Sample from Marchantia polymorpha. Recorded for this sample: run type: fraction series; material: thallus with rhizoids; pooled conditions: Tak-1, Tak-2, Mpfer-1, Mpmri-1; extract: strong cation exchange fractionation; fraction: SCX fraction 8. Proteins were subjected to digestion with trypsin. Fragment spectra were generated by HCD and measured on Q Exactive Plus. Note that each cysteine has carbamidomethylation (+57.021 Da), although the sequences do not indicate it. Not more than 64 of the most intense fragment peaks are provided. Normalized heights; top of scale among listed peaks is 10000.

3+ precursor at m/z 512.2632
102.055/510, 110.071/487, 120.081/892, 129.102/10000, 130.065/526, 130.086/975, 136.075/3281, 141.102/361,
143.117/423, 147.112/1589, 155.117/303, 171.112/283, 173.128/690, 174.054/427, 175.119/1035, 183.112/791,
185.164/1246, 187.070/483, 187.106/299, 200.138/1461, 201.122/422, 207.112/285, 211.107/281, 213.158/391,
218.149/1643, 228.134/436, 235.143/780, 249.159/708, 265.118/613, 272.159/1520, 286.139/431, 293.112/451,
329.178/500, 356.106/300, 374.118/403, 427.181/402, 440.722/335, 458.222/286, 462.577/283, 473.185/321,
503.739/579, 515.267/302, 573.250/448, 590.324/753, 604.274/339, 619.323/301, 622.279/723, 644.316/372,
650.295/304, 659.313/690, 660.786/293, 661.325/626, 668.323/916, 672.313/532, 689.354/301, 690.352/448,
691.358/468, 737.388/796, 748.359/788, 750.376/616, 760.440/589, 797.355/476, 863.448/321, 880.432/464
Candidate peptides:
* AKEEDVIKGW[Dioxidation]EAK (highly likely)
Mods: dioxidation on W10; Chemical formula: C67H107N17O24; Calculated mass: 1533.7675 Da; Precursor mass error: +0.2 ppm; Intensity explained: 48%; Bond coverage: 9 of 12; Protein's organism: Marchantia polymorpha; Observed mass: 1533.768 Da
Explained peaks:
mz,ion
102.06,imm. E
129.10,y1-H2O
130.09,y1-NH3
147.11,y1
183.11,b2-NH3
200.14,b2
201.12,y2-NH3
218.15,y2
329.18,b3
356.11,int. EED-H2O
374.12,int. EED
458.22,b4
473.19,int. EEDV
573.25,b5
604.27,y5-H2O
622.28,y5
659.31,b11++
668.32,y11++
672.31,b6
750.38,y6
863.45,y7